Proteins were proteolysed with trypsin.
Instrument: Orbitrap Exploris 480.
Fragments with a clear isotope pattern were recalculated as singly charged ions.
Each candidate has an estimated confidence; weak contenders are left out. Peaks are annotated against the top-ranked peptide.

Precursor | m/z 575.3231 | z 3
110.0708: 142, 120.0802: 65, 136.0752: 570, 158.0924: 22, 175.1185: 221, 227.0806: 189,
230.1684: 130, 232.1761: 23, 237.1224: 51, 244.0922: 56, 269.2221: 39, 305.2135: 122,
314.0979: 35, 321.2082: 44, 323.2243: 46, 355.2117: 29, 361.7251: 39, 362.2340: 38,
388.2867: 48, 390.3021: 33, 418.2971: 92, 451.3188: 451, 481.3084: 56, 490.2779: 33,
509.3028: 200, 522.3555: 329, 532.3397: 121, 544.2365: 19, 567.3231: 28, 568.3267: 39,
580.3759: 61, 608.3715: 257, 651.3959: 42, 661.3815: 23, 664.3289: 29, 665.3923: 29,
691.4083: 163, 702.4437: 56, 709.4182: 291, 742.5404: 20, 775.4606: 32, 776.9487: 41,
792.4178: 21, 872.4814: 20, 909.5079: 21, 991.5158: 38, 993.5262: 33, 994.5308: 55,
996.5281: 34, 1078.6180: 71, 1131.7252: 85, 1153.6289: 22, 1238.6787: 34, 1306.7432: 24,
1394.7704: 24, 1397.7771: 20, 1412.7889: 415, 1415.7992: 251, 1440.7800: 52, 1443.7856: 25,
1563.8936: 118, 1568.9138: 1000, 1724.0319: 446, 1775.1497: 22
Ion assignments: 120.0802 -> imm(F); 136.0752 -> imm(Y); 305.2135 -> intact tag; 362.2340 -> b1; 451.3188 -> y1; 481.3084 -> a2; 509.3028 -> b2; 522.3555 -> y2; 580.3759 -> a3; 608.3715 -> b3; 651.3959 -> y3; 691.4083 -> b4-H2O; 709.4182 -> b4; 872.4814 -> b5
Proposed peptide: (tmtpro)-GFVTYSNEAK(tmtpro)
Estimated probability: 99%
Calculated monoisotopic mass: 1722.9438 Da
Bonds covered: 8 of 9
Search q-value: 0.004
Observed mass: 1722.947 Da
Residues whose order the peaks leave open: S6-N7